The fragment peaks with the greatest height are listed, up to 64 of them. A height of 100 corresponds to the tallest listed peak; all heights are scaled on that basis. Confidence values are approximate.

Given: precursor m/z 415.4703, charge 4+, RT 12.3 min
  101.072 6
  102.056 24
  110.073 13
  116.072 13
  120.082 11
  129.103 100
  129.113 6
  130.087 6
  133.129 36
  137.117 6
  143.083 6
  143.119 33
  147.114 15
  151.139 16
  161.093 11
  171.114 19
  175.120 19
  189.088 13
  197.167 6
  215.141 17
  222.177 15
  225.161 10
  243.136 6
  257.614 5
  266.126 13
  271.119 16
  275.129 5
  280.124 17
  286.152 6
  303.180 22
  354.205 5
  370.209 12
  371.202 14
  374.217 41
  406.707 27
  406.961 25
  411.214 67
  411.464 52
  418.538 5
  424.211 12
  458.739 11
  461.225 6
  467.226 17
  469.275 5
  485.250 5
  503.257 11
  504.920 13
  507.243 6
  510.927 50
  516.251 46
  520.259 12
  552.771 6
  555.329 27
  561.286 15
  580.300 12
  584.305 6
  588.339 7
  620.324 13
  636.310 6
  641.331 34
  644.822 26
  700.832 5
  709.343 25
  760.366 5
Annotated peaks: y(1) +R at 175.120; y(2) +Q at 303.180; y(3) +A at 374.217; y(4) +E at 503.257; y(6) +QE at 760.366; y(7)(2+) +R at 458.739; y(8)(2+) +D at 516.251; y(9)(2+) +K at 580.300; y(10)(2+) +E at 644.822; y(11)(2+) +E at 709.343; y(12)(3+) +L at 510.927; y(2)-17 at 286.152; y(4)-18 at 485.250; y(8)-18(2+) at 507.243; y(10)-17(2+) at 636.310; y(11)-17(2+) at 700.832; b(2)-17 at 225.161; b(3)-17 at 354.205; precursor-17(4+) at 411.214; Q immonium at 101.072; E immonium at 102.056; precursor-17(4+) iso1 at 411.464
Best hit: KLEEKDRQEEAQR
ID confidence: high
Modifications: none
Formula: C67H115N23O26
Theoretical neutral mass: 1657.8384 Da
Precursor mass error: +8.3 ppm
Bond coverage: 11 of 12
Source protein: Ubiquitin carboxyl-terminal hydrolase 8 (USP8, P40818)
Location: 121-133
Measured neutral mass: 1657.852 Da

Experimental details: Derived from Homo sapiens. Conditions of this sample: extract: whole proteome; method: triplex SILAC (light/medium/heavy), basic reversed-phase fractionation, Q Exactive; silac mix: light lenalidomide 1 uM, medium lenalidomide 10 uM, heavy DMSO; fraction: 02. Digestion protease: trypsin. Note that fragmentation was by HCD.